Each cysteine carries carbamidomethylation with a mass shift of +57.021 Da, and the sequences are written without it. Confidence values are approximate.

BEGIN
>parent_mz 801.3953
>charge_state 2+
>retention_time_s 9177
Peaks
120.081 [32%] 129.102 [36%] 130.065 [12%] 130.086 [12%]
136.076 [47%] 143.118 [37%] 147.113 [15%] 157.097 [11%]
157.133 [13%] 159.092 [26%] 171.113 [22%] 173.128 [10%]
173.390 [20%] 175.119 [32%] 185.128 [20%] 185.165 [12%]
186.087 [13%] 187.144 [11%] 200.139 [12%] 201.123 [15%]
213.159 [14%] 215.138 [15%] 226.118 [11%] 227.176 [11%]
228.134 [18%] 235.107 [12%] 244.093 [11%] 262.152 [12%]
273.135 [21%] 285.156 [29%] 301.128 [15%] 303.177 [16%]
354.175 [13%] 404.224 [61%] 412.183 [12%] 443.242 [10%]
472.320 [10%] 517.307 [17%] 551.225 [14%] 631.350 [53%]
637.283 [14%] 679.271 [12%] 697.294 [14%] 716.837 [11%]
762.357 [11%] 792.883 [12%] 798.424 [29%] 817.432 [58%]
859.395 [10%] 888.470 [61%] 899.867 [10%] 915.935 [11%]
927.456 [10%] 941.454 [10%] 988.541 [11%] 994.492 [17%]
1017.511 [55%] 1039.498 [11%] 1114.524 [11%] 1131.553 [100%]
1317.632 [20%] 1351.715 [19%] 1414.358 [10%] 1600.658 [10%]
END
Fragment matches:
175.119: y1 +R
303.177: y2 +Q
404.224: y3 +T
517.307: y4 +I
631.350: y5 +N
817.432: y6 +W
888.470: y7 +A
1017.511: y8 +E
1131.553: y9 +N
1317.632: y10 +W
171.113: b2 +GL
285.156: b3 +N
1114.524: y9-NH3
697.294: b6-NH3
143.118: a2
792.883: p-NH3 2+
187.144: IT-CO internal
200.139: LN-CO internal
215.138: IT internal
228.134: LN internal
244.093: NE internal
273.135: NW-CO internal
301.128: NW internal
159.092: imm. W
Peptide call: GLNWNEAWNITQR (0.99)
Modified residues: none; Precursor error: +0.9 ppm; Matched intensity: 55%; Bonds covered: 11 of 12; Neutral mass: 1600.776 Da; Residues the ladder does not order: G1-L2

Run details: Sample conditions: organism: human gut microbiota; material: fecal microbes (stool). Peptides were generated by digestion with trypsin. Peptides were fragmented with HCD and the spectra were recorded on Orbitrap Fusion.